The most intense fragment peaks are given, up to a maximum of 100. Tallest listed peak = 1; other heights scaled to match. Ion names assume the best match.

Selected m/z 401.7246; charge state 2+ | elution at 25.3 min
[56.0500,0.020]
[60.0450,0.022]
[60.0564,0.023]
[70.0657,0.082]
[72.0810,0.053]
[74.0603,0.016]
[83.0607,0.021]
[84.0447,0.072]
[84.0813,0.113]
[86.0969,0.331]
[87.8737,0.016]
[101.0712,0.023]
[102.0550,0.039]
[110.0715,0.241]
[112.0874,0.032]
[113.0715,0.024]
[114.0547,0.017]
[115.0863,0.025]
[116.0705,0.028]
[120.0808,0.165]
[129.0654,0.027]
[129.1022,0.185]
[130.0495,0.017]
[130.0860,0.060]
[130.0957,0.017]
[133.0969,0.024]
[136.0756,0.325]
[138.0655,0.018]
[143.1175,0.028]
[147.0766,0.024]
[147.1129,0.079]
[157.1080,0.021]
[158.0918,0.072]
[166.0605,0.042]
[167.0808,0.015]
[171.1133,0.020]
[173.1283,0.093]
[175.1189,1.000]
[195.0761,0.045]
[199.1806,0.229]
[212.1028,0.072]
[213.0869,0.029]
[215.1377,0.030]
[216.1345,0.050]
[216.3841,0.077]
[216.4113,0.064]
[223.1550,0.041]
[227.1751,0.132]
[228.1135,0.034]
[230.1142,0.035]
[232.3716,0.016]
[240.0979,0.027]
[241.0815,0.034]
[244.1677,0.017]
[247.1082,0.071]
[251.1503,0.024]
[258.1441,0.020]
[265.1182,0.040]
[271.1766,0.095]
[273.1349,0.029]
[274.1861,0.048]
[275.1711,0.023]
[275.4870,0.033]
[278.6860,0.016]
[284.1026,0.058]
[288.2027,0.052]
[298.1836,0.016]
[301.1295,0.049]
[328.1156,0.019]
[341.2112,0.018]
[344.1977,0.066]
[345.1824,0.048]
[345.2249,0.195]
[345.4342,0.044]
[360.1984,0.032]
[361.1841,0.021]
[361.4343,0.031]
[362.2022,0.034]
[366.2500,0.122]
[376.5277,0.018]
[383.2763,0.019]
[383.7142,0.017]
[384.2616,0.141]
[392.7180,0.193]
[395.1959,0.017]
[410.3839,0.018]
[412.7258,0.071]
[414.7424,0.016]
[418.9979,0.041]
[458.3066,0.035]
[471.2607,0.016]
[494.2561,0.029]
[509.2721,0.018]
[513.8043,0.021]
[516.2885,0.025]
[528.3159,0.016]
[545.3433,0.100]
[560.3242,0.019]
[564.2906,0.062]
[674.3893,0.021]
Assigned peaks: 175.12 y1 | 274.19 y2 | 345.22 y3 | 458.31 y4 | 545.34 y5 | 674.39 y6 | 157.11 y1-H2O | 158.09 y1-NH3 | 528.32 y5-NH3 | 240.10 b2-H2O | 241.08 b2-NH3 | 328.12 b3-NH3 | 101.07 a1 | 230.11 a2 | 392.72 p-H2O++ | 60.05 immonium S | 72.08 immonium V | 84.04 immonium E-H2O | 86.10 immonium L/I | 102.06 immonium E | 112.09 immonium R-NH3
Call: QESIAVR
Match confidence: very high
Explained intensity: 37%
Bond coverage: 6 of 6
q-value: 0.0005
Order not shown by the fragments: none

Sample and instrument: Organism(s): Mus musculus. The peptides come from proteins digested with trypsin. The instrument was Q Exactive HF-X, and the fragmentation method was HCD.